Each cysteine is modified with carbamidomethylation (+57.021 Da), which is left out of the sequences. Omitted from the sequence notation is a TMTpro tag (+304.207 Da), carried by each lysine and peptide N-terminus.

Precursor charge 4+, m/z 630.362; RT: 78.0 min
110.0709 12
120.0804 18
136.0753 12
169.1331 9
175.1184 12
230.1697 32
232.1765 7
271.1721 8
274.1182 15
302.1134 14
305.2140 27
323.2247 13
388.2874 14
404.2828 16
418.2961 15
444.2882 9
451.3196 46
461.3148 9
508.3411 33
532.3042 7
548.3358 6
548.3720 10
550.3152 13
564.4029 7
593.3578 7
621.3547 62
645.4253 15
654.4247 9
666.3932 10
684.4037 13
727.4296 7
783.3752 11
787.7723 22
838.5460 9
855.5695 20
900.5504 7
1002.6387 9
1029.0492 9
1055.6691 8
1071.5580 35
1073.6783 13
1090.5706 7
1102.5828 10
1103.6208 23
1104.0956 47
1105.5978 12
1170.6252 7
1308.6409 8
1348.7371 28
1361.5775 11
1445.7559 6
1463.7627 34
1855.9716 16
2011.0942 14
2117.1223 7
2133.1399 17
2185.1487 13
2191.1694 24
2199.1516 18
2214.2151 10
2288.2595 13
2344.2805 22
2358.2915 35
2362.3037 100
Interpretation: RPLLAFACDDKDGK, firm
Modifications: only the fixed ones
Elemental formula: C93[13C]21H187N23[15N]6O31S
Bond coverage: 8 of 13
Protein match: THO complex subunit 3 (Thoc3, Q8VE80)
Protein positions: 319-332
Order not shown by the fragments: P2-A5, C8-D9, K11-D12
What each peak is:
110.0709 12 n/a
120.0804 18 imm F
136.0753 12 n/a
169.1331 9 n/a
175.1184 12 n/a
230.1697 32 n/a
232.1765 7 n/a
271.1721 8 b_2-NH3(2+)
274.1182 15 n/a
302.1134 14 n/a
305.2140 27 intact tag
323.2247 13 n/a
388.2874 14 n/a
404.2828 16 n/a
418.2961 15 n/a
444.2882 9 n/a
451.3196 46 y_1
461.3148 9 b_1
508.3411 33 y_2
532.3042 7 n/a
548.3358 6 n/a
548.3720 10 n/a
550.3152 13 n/a
564.4029 7 n/a
593.3578 7 n/a
621.3547 62 n/a
645.4253 15 n/a
654.4247 9 b_3-NH3
666.3932 10 n/a
684.4037 13 n/a
727.4296 7 n/a
783.3752 11 n/a
787.7723 22 n/a
838.5460 9 b_5-NH3
855.5695 20 b_5
900.5504 7 n/a
1002.6387 9 b_6
1029.0492 9 n/a
1055.6691 8 y_4
1071.5580 35 n/a
1073.6783 13 b_7
1090.5706 7 n/a
1102.5828 10 n/a
1103.6208 23 n/a
1104.0956 47 n/a
1105.5978 12 n/a
1170.6252 7 n/a
1308.6409 8 n/a
1348.7371 28 b_9
1361.5775 11 n/a
1445.7559 6 y_7
1463.7627 34 b_10
1855.9716 16 n/a
2011.0942 14 b_12
2117.1223 7 n/a
2133.1399 17 n/a
2185.1487 13 n/a
2191.1694 24 n/a
2199.1516 18 n/a
2214.2151 10 n/a
2288.2595 13 n/a
2344.2805 22 n/a
2358.2915 35 n/a
2362.3037 100 n/a

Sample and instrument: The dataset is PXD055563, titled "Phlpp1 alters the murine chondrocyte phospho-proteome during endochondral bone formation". Organism: Mus musculus. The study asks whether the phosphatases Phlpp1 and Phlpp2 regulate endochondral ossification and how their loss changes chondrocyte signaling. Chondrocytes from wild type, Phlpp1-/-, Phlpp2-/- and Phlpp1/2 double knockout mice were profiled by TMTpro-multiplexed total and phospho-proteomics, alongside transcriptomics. The sample: material: chondrocytes; extract: total protein (unenriched); fraction: 06. Proteins were proteolysed with trypsin. Instrument used: Orbitrap Fusion Lumos.